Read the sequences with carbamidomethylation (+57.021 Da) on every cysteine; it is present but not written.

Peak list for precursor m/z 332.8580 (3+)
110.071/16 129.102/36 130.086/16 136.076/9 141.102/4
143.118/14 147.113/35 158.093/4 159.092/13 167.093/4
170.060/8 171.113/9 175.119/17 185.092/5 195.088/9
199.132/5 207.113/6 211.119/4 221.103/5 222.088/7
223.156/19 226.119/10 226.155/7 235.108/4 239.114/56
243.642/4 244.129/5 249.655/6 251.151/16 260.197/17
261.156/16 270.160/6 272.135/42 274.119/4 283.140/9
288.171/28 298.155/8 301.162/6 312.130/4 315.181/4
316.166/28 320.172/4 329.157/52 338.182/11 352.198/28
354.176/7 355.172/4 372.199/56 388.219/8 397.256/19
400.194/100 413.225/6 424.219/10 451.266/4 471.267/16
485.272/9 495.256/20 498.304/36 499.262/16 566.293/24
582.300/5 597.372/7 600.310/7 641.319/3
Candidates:
- RN[Deamidated]GAVTHIK, 0.99
Formula: C42H73N15O13; Calculated mass: 995.5512 Da; Error: +0.9 ppm; Cleavages seen: 7 of 8; Order taken from the database: R1-N2
Fragment annotation: 110.07 -> immonium H; 129.10 -> y_1-H2O; 130.09 -> y_1-NH3; 147.11 -> y_1; 199.13 -> y_3 2+; 249.66 -> y_4 2+; 260.20 -> y_2; 272.14 -> b_2; 301.16 -> a_3; 312.13 -> b_3-NH3; 320.17 -> internal VTH-H2O; 329.16 -> b_3; 338.18 -> internal VTH; 352.20 -> internal THI; 372.20 -> a_4; 397.26 -> y_3; 400.19 -> b_4; 451.27 -> internal VTHI; 471.27 -> a_5; 498.30 -> y_4; 499.26 -> b_5; 582.30 -> b_6-H2O; 597.37 -> y_5; 600.31 -> b_6

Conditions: The sample is from Homo sapiens. Sample conditions: clinical group: histologically normal; time: adult; material: colon; extract: basic reversed-phase peptide fractionation; method: basic reversed-phase fractionation, LTQ Orbitrap Elite; fraction: 15. Digestion of the proteins employed trypsin. Fragmentation was done with HCD.